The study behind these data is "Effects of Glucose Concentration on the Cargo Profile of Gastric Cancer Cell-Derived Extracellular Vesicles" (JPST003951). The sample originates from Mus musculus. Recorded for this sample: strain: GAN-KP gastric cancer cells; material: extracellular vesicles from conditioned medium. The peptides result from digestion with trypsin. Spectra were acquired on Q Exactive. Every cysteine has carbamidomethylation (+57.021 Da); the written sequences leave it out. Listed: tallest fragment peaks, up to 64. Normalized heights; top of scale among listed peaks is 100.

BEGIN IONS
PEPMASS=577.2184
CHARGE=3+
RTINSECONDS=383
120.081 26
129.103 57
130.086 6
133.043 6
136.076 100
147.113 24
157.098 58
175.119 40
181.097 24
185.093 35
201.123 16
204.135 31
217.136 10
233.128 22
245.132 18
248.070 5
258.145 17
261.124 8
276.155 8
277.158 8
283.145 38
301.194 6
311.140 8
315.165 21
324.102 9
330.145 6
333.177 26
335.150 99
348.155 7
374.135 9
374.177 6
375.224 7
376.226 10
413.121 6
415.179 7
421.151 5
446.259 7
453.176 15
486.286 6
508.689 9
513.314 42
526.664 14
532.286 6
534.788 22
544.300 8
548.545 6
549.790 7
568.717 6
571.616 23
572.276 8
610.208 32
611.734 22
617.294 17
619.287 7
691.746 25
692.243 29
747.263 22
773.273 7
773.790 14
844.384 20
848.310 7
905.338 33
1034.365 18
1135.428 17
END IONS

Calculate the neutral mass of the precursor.
The calculation (m/z − 1.00728) × 3 returns 1728.633 Da.

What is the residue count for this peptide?
Number of residues: 14.

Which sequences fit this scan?
SPYCSTEGTHCDCR
Estimated confidence: 99%

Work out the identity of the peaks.
133.043: Imm-C(cam), 136.076: Imm-Y, 157.098: a2, 175.119: y1, 185.093: b2, 233.128: internal-PY-CO, 248.070: internal-CS, 261.124: internal-PY, 324.102: internal-YC, 330.145: b3-H2O, 335.150: y2, 348.155: b3, 374.135: y5++, 413.121: internal-HCD, 421.151: internal-PYC, 453.176: y7++, 508.689: y8-H2O++, 610.208: y4, 611.734: y10++, 691.746: y11++, 692.243: y11++ 13C, 747.263: y5, 773.273: y12++, 848.310: y6, 905.338: y7, 1034.365: y8, 1135.428: y9

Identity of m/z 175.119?
What appears at m/z 175.119 is y1, namely the last residue (R), charge 1+.

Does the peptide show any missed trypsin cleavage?
Zero.

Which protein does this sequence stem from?
Dynactin associated protein (Dynap, Q9D7M5), residues 23 to 36; it is shared, with other genes numbering 1.